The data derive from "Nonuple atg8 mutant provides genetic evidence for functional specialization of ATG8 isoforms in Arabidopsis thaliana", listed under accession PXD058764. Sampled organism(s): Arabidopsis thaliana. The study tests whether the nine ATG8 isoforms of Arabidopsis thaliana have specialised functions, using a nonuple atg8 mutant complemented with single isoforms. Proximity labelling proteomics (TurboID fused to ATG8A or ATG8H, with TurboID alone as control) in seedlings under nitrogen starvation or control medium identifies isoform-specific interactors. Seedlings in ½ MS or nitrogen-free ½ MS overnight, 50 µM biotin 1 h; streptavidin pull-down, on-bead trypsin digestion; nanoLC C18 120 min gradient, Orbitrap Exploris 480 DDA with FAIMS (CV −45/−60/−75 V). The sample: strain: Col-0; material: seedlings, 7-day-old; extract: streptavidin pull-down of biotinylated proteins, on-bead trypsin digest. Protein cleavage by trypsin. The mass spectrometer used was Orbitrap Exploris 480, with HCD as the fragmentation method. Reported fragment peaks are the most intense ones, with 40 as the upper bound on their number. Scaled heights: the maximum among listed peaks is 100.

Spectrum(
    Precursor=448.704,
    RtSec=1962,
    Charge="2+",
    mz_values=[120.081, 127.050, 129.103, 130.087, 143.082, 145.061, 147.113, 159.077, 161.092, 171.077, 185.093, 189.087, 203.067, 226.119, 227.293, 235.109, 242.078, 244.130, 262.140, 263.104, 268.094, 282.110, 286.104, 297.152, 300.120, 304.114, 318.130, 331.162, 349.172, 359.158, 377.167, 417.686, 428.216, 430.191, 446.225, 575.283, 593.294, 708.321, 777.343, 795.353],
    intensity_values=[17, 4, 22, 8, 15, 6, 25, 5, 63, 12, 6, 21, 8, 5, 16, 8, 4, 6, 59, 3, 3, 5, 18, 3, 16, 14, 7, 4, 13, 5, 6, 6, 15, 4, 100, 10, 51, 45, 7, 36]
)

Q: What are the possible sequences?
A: TSDFPSDK (prob. 99%)

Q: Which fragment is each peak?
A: imm. F 120.081; y1-18 129.103; y1-17 130.087; y1 147.113; a2 161.092; b2-18 171.077; int(PS) 185.093; b2 189.087; int(SD) 203.067; int(DF-28) 235.109; y2-18 244.130; y2 262.140; int(DF) 263.104; int(PSD-18) 282.110; b3-18 286.104; y5(2+) 297.152; int(PSD) 300.120; b3 304.114; y3-18 331.162; y3 349.172; y4-18 428.216; y4 446.225; y5-18 575.283; y5 593.294; y6 708.321; y7-18 777.343; y7 795.353

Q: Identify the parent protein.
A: Anamorsin homolog (At5g18400, Q8L7Z3), residues 69 to 76; number of other genes with the same peptide: 1.

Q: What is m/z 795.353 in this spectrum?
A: The m/z 795.353 peak is y7, meaning the last 7 residues (SDFPSDK), charge 1+.